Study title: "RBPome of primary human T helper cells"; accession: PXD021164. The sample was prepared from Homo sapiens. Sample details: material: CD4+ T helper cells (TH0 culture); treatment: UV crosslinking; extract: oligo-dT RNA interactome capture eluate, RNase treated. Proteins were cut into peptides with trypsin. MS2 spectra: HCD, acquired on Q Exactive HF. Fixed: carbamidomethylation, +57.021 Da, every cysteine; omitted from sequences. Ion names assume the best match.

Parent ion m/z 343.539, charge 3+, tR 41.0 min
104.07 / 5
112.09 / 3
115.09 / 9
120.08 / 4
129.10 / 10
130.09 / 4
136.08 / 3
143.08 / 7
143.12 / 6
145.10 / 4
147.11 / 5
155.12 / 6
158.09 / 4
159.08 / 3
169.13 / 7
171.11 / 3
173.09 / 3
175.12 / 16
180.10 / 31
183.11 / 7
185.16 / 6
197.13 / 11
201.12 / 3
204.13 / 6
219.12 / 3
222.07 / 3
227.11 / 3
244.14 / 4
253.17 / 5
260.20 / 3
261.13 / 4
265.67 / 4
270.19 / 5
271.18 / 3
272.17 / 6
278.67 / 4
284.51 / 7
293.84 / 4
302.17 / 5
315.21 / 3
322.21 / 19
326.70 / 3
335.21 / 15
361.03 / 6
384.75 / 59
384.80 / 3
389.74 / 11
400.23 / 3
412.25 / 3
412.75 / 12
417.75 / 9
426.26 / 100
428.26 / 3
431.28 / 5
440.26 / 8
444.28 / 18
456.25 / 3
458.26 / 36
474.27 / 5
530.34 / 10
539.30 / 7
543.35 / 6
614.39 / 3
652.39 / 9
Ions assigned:
| m/z | ion |
|---|---|
| 112.09 | immonium R-NH3 |
| 158.09 | y1-NH3 |
| 175.12 | y1 |
| 197.13 | b2-CH4SO |
| 261.13 | b2 |
| 272.17 | y2 |
| 278.67 | y4^2 |
| 322.21 | precursor-CH4SO^3 |
| 326.70 | y5-NH3^2 |
| 335.21 | y5^2 |
| 384.75 | y6^2 |
| 400.23 | y3 |
| 426.26 | y7-CH4SO^2 |
| 458.26 | y7^2 |
| 539.30 | y4-NH3 |
| 652.39 | y5-NH3 |
Rank 1: LM(ox)VLRQPR
Confidence: 99%
Mods: oxidation on M2
Formula: C44H81N15O11S
Theoretical neutral mass: 1027.5961 Da
Cleavages seen: 7 of 7
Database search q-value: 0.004
Protein match: Cold shock domain-containing protein E1 (CSDE1, O75534)
Organism: Homo sapiens
Observed mass: 1027.595 Da
Order not shown by the fragments: none